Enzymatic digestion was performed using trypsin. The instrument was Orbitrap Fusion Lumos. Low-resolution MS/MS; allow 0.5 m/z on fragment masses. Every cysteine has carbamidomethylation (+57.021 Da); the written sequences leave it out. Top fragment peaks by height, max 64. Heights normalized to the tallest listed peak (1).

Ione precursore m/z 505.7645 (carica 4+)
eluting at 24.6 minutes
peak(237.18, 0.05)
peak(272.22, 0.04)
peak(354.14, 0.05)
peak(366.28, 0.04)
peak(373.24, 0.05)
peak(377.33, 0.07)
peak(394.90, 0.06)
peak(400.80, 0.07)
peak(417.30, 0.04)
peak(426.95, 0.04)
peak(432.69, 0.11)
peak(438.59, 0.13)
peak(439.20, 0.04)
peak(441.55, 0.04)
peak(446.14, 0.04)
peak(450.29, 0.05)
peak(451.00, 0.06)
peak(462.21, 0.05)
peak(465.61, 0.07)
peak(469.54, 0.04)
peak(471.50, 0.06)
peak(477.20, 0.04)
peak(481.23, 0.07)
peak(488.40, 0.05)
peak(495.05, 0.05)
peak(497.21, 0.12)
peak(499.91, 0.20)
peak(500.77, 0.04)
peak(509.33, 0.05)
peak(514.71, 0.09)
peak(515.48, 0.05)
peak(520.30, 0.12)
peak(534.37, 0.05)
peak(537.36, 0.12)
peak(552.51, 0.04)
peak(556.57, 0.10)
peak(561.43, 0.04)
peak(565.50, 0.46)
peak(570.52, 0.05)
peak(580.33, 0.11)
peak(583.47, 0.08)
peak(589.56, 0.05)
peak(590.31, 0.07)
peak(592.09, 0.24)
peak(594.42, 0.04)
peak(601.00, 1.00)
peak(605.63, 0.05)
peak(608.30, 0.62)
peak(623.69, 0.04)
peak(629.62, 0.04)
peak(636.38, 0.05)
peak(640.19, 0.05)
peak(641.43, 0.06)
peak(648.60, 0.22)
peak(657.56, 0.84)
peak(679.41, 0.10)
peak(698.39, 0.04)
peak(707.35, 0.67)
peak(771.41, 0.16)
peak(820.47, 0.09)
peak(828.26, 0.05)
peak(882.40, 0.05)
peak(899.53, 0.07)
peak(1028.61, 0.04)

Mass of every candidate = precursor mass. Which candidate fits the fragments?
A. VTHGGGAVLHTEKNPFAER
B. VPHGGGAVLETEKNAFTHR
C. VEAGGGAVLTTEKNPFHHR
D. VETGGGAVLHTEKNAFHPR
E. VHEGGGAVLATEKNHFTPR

Candidate E. b and y ions that find a matching peak: 10 for A, 7 for B, 4 for C, 10 for D and 32 for E.

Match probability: 99%
Assignments:
601.00,y10 2+
657.56,y11 2+
707.35,b8
608.30,b7
565.50,y9 2+
648.60,y11-H2O 2+
771.41,y6
438.59,y11 3+
497.21,b11 2+
537.36,b6
520.30,y4
580.33,a7
679.41,a8
820.47,b9
514.71,y8 2+ or y14 3+
590.31,b7-H2O
899.53,y7
373.24,y3
237.18,b2
462.21,b5-H2O
272.22,y2
561.43,b12 2+
1028.61,y8
366.28,b3